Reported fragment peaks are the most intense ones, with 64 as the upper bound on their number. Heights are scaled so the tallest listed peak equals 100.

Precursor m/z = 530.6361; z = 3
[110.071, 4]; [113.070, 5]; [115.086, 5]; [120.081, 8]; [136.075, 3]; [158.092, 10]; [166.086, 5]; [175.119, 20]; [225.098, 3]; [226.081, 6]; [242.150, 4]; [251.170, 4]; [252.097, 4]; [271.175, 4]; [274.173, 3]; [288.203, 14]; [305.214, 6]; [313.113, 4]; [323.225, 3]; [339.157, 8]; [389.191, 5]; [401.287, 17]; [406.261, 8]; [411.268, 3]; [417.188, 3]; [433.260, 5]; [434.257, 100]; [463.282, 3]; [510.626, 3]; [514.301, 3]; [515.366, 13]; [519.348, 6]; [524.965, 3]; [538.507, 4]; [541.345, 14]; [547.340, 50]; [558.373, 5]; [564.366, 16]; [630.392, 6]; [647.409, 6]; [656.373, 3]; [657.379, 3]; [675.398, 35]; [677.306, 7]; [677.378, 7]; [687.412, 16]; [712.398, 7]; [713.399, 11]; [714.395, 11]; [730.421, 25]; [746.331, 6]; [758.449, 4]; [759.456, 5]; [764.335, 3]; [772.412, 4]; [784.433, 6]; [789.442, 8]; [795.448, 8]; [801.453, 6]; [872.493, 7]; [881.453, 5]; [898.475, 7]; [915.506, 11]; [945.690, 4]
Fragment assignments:
y1-NH3	158.092
y1	175.119
internal-LQ	242.150
y2-NH3	271.175
y2	288.203
whole tag	305.214
y3	401.287
a1	406.261
b1	434.257
a2	519.348
precursor-NH3³⁺	524.965
y4-NH3	541.345
b2	547.340
y4	558.373
a3	647.409
y5-NH3	656.373
b3	675.398
y6-NH3	713.399
y6	730.421
b4-NH3	772.412
y7-NH3	784.433
b4	789.442
precursor²⁺	795.448
y7	801.453
y8-NH3	898.475
y8	915.506
ID: [TMTpro]-ELQNAGDR[Deamidated]LLR 0.90
Formula: C61[13C]7H117N19[15N]2O22; Calculated mass: 1588.8858 Da; Explained intensity: 65%; Backbone bonds with an ion: 9 of 10; From protein: Plectin (PLEC, Q15149); Position in protein: 811-821; Taxon: Homo sapiens; Residues whose order the peaks leave open: G6-D7

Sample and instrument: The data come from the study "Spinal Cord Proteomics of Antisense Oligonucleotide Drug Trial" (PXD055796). Species sampled: Homo sapiens. The sample: run type: fraction series; material: spinal cord tissue; extract: high-pH reversed-phase peptide fraction; fraction: 60. Proteolysis was carried out with trypsin. How were the spectra acquired? On Orbitrap Astral, using HCD.